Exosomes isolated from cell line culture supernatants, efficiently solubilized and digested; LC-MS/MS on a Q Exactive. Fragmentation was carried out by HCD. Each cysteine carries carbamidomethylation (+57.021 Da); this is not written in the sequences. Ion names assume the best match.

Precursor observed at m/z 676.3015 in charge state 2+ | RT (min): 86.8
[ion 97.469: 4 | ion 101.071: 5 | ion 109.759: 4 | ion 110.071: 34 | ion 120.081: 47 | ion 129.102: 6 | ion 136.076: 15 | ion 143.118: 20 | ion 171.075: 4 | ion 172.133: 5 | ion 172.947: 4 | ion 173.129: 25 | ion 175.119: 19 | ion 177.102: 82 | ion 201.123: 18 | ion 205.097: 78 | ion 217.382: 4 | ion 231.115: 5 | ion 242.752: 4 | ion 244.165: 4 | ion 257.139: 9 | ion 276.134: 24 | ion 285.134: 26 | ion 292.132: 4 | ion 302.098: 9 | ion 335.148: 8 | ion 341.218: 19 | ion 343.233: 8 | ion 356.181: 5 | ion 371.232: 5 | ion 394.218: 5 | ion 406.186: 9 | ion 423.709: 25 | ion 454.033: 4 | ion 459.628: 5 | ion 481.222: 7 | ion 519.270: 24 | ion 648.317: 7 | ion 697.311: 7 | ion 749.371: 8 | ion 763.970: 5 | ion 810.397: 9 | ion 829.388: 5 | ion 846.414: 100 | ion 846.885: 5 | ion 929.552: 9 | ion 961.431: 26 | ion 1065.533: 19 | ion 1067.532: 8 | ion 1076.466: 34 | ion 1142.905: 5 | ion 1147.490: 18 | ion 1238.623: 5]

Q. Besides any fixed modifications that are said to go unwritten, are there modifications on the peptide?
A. No.

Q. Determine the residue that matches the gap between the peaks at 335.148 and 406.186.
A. A gap of 71.038 fits alanine (A), residue mass 71.037.

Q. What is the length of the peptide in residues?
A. 12 residues.

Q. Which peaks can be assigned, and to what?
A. 175.119 [y1 +R]; 335.148 [y2 +C]; 406.186 [y3 +A]; 519.270 [y4 +L]; 648.317 [y5 +E]; 846.414 [y7 +PT]; 423.709 [y7++]; 961.431 [y8 +D]; 481.222 [y8++]; 1076.466 [y9 +D]; 1147.490 [y10 +A]; 205.097 [b2 +GF]; 276.134 [b3 +A]; 829.388 [y7-NH3]; 177.102 [a2]; 302.098 [int. ADD]; 120.081 [F immonium]

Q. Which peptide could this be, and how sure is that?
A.
1) GFADDPTELACR: very strong, 99%

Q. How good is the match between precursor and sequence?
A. A theoretical m/z of 676.3010 puts the error at +0.8 ppm.

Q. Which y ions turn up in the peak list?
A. y1, y2, y3, y4, y5, y7, y8, y9 and y10.